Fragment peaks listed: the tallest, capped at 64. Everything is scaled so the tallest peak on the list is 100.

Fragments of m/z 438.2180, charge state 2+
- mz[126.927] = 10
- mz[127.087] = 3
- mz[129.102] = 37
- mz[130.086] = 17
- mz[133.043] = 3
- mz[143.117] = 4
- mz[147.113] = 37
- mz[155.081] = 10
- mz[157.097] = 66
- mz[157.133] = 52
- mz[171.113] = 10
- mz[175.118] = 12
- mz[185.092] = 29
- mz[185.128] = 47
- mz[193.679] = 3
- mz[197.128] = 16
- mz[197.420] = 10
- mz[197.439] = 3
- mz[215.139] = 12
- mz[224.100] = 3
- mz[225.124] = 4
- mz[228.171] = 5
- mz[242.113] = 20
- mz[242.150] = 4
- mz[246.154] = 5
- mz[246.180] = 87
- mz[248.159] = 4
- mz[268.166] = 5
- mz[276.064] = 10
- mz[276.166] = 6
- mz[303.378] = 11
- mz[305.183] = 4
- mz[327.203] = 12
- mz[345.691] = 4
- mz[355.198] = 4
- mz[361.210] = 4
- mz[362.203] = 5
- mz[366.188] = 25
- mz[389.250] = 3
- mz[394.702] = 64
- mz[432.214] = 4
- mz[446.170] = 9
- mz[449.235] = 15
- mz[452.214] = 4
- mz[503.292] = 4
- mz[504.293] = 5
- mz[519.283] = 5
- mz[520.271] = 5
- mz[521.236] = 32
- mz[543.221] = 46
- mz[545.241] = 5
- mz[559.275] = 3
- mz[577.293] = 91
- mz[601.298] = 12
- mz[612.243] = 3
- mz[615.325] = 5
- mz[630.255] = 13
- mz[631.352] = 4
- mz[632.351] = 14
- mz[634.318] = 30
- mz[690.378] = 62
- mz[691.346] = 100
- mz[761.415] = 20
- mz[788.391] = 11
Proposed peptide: SPGIC(cam)DVK (99%)
Modified residues: carbamidomethylation on C5; Formula: C36H62N10O13S; Precursor mass error: -0.5 ppm; Matched intensity: 58%; Bond coverage: 7 of 7; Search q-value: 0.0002; From protein: Filamin-A (Flna, A0A2B4S6V6); Location: 670-677; Precursor neutral mass: 874.421 Da; Stretches of unproven order: none
Annotated peaks: 127.087 (internal PG-CO), 129.102 (y1-H2O), 130.086 (y1-NH3), 133.043 (C(cam) immonium), 143.117 (internal GI-CO), 147.113 (y1), 155.081 (internal PG), 157.097 (a2), 171.113 (internal GI), 185.092 (b2), 224.100 (b3-H2O), 228.171 (y2-H2O), 242.113 (b3), 246.180 (y2), 268.166 (internal PGI), 276.064 (internal C(cam)D), 327.203 (a4), 355.198 (b4), 361.210 (y3), 394.702 (y7^2), 446.170 (internal GIC(cam)D), 521.236 (y4), 543.221 (internal PGIC(cam)D), 612.243 (b6-H2O), 630.255 (b6), 634.318 (y5), 691.346 (y6), 788.391 (y7)

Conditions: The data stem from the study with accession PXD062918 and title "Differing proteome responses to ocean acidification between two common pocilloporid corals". The sample material stems from Stylophora pistillata. Proteolysis: trypsin. Frag. method: HCD.